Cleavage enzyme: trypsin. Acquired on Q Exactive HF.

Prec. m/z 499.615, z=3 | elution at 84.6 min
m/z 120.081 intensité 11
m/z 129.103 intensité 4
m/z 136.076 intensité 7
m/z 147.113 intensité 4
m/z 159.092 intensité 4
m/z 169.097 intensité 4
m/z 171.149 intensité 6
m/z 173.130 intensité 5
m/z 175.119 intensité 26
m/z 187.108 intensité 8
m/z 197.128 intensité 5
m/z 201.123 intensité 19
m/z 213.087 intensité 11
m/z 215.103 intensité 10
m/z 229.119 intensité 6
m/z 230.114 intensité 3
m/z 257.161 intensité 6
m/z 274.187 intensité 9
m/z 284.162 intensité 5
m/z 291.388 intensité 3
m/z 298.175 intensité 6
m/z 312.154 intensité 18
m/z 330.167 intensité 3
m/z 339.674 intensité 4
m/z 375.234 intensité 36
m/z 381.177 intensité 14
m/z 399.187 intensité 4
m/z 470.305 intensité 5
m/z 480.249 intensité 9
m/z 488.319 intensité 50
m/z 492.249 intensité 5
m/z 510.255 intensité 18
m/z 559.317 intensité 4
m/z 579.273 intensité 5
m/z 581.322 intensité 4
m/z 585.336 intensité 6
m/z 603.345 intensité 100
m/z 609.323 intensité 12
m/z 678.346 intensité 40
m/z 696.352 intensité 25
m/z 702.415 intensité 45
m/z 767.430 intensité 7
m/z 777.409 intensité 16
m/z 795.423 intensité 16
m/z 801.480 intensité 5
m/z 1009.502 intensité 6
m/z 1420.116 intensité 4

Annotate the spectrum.
175.119: y1 +R, 274.187: y2 +V, 375.234: y3 +T, 488.319: y4 +L, 603.345: y5 +D, 702.415: y6 +V, 801.480: y7 +V, 197.128: b2 +VP, 298.175: b3 +T, 510.255: b5 +PD, 609.323: b6 +V, 696.352: b7 +S, 795.423: b8 +V, 257.161: y2-NH3, 470.305: y4-H2O, 585.336: y5-H2O, 492.249: b5-H2O, 678.346: b7-H2O, 777.409: b8-H2O, 767.430: a8, 169.097: internal-VS-H2O, 173.130: internal-TV-CO, 187.108: internal-VS, 201.123: internal-TV, 213.087: internal-PD, 215.103: internal-DV, 229.119: internal-DL, 312.154: internal-PDV, 330.167: internal-DLT, 399.187: internal-PDVS

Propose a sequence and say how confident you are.
VPTPDVSVVDLTVR 0.98

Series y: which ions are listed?
y1, y2, y3, y4, y5, y6 and y7.

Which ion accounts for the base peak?
The annotation at m/z 603.345 is y5, which stands for the last 5 residues (DLTVR), charge 1+.

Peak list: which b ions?
b2, b3, b5, b6, b7 and b8.